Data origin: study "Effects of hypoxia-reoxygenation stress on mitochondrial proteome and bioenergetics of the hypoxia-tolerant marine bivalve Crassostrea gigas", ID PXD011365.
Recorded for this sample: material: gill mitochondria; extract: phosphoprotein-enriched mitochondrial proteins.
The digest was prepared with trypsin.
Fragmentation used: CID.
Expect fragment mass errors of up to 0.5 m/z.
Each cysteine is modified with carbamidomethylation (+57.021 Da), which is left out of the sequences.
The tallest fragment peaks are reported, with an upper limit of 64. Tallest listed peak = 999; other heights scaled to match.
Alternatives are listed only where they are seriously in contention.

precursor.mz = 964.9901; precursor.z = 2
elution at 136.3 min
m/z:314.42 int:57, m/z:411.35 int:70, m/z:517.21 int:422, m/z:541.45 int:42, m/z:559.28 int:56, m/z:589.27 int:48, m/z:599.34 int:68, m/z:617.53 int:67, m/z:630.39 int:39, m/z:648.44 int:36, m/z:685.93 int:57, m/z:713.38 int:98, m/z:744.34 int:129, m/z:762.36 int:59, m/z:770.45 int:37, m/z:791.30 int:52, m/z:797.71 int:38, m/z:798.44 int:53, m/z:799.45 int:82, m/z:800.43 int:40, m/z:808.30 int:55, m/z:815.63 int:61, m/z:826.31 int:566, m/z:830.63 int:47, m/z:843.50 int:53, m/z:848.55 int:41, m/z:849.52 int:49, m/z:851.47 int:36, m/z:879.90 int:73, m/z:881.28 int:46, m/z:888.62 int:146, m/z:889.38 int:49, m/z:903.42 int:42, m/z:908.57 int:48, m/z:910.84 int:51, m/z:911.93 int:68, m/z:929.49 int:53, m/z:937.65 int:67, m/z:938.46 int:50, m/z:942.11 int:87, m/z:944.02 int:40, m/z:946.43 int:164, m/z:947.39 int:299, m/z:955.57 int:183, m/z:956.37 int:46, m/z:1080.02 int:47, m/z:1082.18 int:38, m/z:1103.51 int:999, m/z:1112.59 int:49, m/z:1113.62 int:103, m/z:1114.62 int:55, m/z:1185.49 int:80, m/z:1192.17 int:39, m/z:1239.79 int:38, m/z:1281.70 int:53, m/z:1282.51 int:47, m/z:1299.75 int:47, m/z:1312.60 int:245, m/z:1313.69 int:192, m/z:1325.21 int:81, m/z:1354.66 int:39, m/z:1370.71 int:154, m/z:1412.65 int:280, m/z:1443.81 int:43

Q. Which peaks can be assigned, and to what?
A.
mz,ion
517.21,y5
559.28,b5
630.39,y6
685.93,y14²⁺
713.38,b7
744.34,y8
798.44,a8
826.31,b8
843.50,y9
908.57,y18²⁺
1103.51,y11
1185.49,b11
1281.70,b13-H2O
1370.71,y14
1412.65,b14

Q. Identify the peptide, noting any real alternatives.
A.
1. [Acetyl]-ATVMNPGIPYVGGIPGGMR, probability 99%

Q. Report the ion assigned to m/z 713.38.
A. The m/z 713.38 peak is b7, meaning the first 7 residues (ATVMNPG), charge 1+.

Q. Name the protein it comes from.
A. Galectin (A0A8W8I555), residues 2 to 20.

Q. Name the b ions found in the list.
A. b5, b7, b8, b11 and b14.